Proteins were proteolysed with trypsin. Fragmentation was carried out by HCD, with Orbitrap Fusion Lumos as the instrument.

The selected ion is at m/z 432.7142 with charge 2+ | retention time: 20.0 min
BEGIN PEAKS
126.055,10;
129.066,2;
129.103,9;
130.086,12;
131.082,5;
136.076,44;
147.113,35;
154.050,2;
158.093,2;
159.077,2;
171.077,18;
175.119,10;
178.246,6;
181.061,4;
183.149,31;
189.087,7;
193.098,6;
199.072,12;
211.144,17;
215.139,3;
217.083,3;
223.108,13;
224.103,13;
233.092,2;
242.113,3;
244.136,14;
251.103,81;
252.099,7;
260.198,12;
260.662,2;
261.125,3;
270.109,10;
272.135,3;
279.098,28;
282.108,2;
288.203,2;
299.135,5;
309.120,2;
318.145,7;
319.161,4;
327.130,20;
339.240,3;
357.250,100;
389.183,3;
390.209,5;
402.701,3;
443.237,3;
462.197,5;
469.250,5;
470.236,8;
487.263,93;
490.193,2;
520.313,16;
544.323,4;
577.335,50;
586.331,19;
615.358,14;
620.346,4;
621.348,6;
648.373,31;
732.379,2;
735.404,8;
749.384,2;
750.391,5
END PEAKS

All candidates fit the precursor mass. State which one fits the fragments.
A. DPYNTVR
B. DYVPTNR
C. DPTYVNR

B, peptide DYVPTNR. Matched b and y ions by option: 3 for A, 6 for B and 2 for C.

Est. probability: 0.99
Peak annotations: immonium Y at 136.076; y1-NH3+ at 158.093; y1+ at 175.119; y4++ at 244.136; a2+ at 251.103; y2-NH3+ at 272.135; b2+ at 279.098; y3+ at 390.209; y4-H2O+ at 469.250; y4-NH3+ at 470.236; y4+ at 487.263; y5+ at 586.331
Likely also present: ESAGYPIK, charge 2, m/z 432.73; its peaks: y1+ at 147.113; b2+ at 217.083; y2+ at 260.198; y3+ at 357.250; y4+ at 520.313; y5+ at 577.335; y6+ at 648.373; y7+ at 735.404